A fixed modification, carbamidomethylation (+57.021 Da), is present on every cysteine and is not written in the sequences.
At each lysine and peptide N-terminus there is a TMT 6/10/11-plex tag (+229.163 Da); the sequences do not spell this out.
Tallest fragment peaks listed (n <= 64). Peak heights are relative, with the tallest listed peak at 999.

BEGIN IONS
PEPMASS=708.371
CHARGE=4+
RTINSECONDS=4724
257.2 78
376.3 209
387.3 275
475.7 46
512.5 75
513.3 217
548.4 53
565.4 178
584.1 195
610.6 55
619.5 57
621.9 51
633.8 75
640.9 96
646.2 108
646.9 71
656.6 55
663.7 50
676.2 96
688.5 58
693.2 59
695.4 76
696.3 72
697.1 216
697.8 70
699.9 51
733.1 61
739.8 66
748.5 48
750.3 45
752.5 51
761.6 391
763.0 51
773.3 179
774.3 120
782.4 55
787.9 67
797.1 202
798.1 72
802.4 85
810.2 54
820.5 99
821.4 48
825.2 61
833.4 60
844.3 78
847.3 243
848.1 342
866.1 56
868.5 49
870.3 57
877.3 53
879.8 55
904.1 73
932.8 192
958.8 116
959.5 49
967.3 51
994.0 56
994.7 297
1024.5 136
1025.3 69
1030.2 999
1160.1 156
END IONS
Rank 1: none found

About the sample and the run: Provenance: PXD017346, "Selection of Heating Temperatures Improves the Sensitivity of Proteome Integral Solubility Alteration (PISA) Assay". The sample material stems from Homo sapiens. Recorded for this sample: material: cell line lysate. Digested with trypsin. How were the spectra acquired? On Orbitrap Fusion, using CID. Expect fragment mass errors of up to 0.5 m/z.